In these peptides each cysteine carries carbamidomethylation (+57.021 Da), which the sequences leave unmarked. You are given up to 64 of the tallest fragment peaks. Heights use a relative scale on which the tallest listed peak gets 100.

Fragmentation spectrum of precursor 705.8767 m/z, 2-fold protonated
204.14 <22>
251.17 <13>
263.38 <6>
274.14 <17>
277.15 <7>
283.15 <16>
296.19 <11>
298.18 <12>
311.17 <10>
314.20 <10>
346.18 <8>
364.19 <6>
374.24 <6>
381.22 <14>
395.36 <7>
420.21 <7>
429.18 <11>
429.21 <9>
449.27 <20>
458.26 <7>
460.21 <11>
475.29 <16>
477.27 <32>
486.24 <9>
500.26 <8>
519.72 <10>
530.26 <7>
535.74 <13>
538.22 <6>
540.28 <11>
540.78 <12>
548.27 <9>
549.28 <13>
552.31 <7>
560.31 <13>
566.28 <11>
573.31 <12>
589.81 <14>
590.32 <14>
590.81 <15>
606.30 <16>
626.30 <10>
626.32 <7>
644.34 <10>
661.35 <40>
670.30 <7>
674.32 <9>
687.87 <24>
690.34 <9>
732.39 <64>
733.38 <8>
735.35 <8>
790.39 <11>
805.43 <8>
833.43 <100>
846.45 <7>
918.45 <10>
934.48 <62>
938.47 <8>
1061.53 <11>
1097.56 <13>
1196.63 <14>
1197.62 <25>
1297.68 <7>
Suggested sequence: ITVYTTAADTNLK
Certainty: secure, 99%
Runners-up: -
Modifications: none
Elemental formula: C62H103N15O22
Precursor mass error: -1.0 ppm
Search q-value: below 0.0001
Protein match: Glucosylceramidase (SAMN05444388_101372, A0A1M5GE51)
Residues: 38-50
Protein's organism: Flavobacterium johnsoniae
Observed mass: 1409.739 Da
Order not fixed by the main ion series: N11-K13
Peak assignments: {"274.14": "internal-TTA", "314.20": "b3", "364.19": "internal-TVY", "374.24": "y3", "449.27": "a4", "458.26": "y4-NH3", "475.29": "y4", "477.27": "b4", "540.28": "y10-H2O(2+)", "540.78": "y10-H2O(2+) isotope", "549.28": "y10(2+)", "560.31": "b5-H2O", "589.81": "y11-H2O(2+)", "590.32": "y5", "661.35": "y6", "732.39": "y7", "833.43": "y8", "918.45": "b9-H2O", "934.48": "y9", "1097.56": "y10", "1196.63": "y11", "1297.68": "y12"}

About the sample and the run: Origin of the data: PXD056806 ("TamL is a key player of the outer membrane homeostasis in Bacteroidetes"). This one is from Flavobacterium johnsoniae. The study asks what the TamA-like lipoprotein TamL does in the Bacteroidota Flavobacterium johnsoniae, using an IPTG-controlled TamL depletion strain. Cells were grown with IPTG (TamL expressed) or without it (TamL depleted), and outer membrane fractions and outer membrane vesicles were compared by label-free proteomics, with lipidomics and pull-downs as further analyses. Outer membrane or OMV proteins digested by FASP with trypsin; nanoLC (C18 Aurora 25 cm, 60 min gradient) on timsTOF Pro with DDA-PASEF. The sample: medium: CYE medium. Proteolysis: trypsin. Acquisition instrument: timsTOF Pro.